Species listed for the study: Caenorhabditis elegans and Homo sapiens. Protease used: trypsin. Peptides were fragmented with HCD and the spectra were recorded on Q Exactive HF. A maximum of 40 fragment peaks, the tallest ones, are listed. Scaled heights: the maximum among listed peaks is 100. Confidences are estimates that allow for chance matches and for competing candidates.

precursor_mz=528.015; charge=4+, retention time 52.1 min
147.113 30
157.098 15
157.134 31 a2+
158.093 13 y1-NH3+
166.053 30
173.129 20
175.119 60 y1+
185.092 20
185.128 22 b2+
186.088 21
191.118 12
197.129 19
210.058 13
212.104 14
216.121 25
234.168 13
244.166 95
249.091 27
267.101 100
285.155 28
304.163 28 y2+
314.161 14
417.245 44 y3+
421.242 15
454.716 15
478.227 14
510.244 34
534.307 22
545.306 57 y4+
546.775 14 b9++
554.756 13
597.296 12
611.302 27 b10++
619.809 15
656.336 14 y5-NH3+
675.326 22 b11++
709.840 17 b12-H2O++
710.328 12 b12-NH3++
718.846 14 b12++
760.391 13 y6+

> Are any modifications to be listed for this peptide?
Modifications to report: none.

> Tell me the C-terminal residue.
The residue is arginine (R).

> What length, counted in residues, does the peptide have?
17 residues.

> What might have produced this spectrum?
LAEDLRHEQEQSQQLER - 99%

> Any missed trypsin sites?
1 (after R6).

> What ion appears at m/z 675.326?
m/z: 675.326 | Ion: b11++ | Description: the first 11 residues (LAEDLRHEQEQ), charge 2+